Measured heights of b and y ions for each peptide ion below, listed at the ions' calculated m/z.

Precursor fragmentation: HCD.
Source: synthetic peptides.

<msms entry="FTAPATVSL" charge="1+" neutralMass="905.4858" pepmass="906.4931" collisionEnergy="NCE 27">
<mzs>219.134 249.123 318.202 320.160 417.213 488.250 490.287 587.340 589.298 658.377 688.366 759.425 775.398</mzs>
<intensities>3 1 1 2 4 9 1 100 14 19 24 1 5</intensities>
<ann>"y2+" "b2+" "y3+" "b3+" "b4+" "b5+" "y5+" "y6+" "b6+" "y7+" "b7+" "y8+" "b8+"</ann>
</msms>

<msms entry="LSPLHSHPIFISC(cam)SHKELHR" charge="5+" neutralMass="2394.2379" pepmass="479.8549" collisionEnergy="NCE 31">
<mzs>175.119 201.123 213.135 312.178 341.703 386.709 410.233 425.262 435.235 453.749 471.907 491.777 497.259 533.764 541.952 554.305 565.311 577.280 587.639 616.649 633.822 662.336 682.399 700.030 707.356 763.898 772.410 812.425 819.458 880.954 1153.553</mzs>
<intensities>16 26 3 7 4 4 7 7 14 6 7 7 10 19 31 19 6 61 5 6 27 32 11 14 100 7 6 25 10 5 5</intensities>
<ann>"y1+" "b2+" "y3++" "y2+" "y5++" "b7++" "y6++" "y3+" "b8++" "y7++" "y11+++" "b9++" "b13+++" "y8++" "y13+++" "y4+" "b10++" "y9++" "y14+++" "y15+++" "y10++" "y16+++" "y5+" "y17+++" "y11++" "y12++" "b7+" "y13++" "y6+" "y14++" "y9+"</ann>
</msms>

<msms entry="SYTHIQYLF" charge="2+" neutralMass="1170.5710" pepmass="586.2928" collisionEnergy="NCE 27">
<mzs>166.086 251.103 279.170 365.680 442.234 447.211 489.209 503.753 602.293 730.352 893.415 921.483 1006.499</mzs>
<intensities>62 2 17 8 1 13 9 3 15 49 100 2 32</intensities>
<ann>"y1+" "b2+" "y2+" "b6++" "y3+" "b7++" "b4+" "b8++" "b5+" "b6+" "b7+" "y7+" "b8+"</ann>
</msms>

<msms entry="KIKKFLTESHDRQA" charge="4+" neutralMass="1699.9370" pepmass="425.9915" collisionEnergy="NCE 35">
<mzs>218.114 242.186 249.692 313.654 323.226 357.170 370.281 374.215 379.768 444.562 472.215 487.260 489.242 524.955 528.757 602.291 626.300 666.339 713.333 730.386 842.375 943.423 1056.507 1203.575</mzs>
<intensities>3 30 5 39 4 70 15 39 4 6 100 32 91 21 61 36 39 53 55 13 26 38 10 6</intensities>
<ann>"y2+" "b2+" "b4++" "y5++" "b5++" "y6++" "b3+" "y3+" "b6++" "y11+++" "y8++" "y12+++" "y4+" "y13+++" "y9++" "y10++" "y5+" "y11++" "y6+" "y12++" "y7+" "y8+" "y9+" "y10+"</ann>
</msms>

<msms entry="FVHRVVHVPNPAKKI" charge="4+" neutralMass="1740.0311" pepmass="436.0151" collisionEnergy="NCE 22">
<mzs>132.102 278.694 335.206 369.724 384.242 395.893 433.777 438.254 487.788 498.972 502.306 531.995 556.382 593.336 767.477</mzs>
<intensities>22 36 13 15 64 32 17 63 62 100 23 26 22 37 17</intensities>
<ann>"y1+" "y5++" "y9+++" "b6++" "y7++" "b10+++" "y8++" "b7++" "b8++" "y13+++" "y9++" "y14+++" "y5+" "b10++" "y7+"</ann>
</msms>

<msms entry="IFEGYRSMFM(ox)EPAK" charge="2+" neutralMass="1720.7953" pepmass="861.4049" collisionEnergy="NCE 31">
<mzs>147.113 218.150 261.160 315.203 444.245 591.281 666.807 704.307 731.329 738.349 766.388 804.863 853.420 869.390 956.422 984.461 1131.529 1278.565 1332.608 1407.607 1575.697</mzs>
<intensities>33 10 29 100 9 2 24 7 10 5 3 13 8 3 7 7 10 8 2 34 6</intensities>
<ann>"y1+" "y2+" "b2+" "y3+" "y4+" "y5+" "y11++" "b11++" "y12++" "y6+" "b6+" "y13++" "b7+" "y7+" "y8+" "b8+" "b9+" "b10+" "y11+" "b11+" "b13+"</ann>
</msms>

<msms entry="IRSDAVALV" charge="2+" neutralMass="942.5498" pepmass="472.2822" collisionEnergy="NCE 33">
<mzs>118.086 231.170 321.682 472.251 543.289 642.357 713.394 826.478 830.473</mzs>
<intensities>17 13 1 9 19 39 100 17 1</intensities>
<ann>"y1+" "y2+" "b6++" "b4+" "b5+" "b6+" "b7+" "b8+" "y8+"</ann>
</msms>